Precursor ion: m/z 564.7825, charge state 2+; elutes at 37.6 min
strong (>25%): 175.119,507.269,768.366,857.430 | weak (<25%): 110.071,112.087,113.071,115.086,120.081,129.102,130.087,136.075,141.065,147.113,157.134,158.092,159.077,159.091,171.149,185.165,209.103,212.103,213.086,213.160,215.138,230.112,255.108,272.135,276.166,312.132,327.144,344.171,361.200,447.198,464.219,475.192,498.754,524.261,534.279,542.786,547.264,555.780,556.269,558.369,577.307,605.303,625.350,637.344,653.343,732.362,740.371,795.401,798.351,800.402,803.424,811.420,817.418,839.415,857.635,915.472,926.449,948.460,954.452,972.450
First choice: DRGYIYWR
Posterior probability: 99%
Formula: C53H73N15O13; Monoisotopic mass: 1127.5512 Da; Precursor mass error: -0.7 ppm; Bonds covered: 7 of 7; Observed mass: 1127.550 Da; Stretches of unproven order: none
Fragment matches: 175.119 is y(1) | 361.200 is y(2) | 524.261 is y(3) | 637.344 is y(4) | 800.402 is y(5) | 857.430 is y(6) | 507.269 is y(7)(2+) | 272.135 is b(2) | 605.303 is b(5) | 768.366 is b(6) | 954.452 is b(7) | 158.092 is y(1)-NH3 | 344.171 is y(2)-NH3 | 498.754 is y(7)-NH3(2+) | 255.108 is b(2)-NH3 | 312.132 is b(3)-NH3 | 475.192 is b(4)-NH3 | 577.307 is a(5) | 740.371 is a(6) | 926.449 is a(7) | 555.780 is precursor-H2O(2+) | 556.269 is precursor-NH3(2+) | 112.087 is imm(R-NH3) | 136.075 is imm(Y) | 159.091 is imm(W)

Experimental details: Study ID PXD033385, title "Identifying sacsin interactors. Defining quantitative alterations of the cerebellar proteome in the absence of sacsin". The study covers Homo sapiens and Mus musculus. Experimental condition: strain: C57BL/6; material: cerebellum; genotype: Sacs knockout; extract: whole tissue lysate (8 M urea); method: Orbitrap Exploris 480. The proteins had been digested by trypsin. Acquired with HCD fragmentation.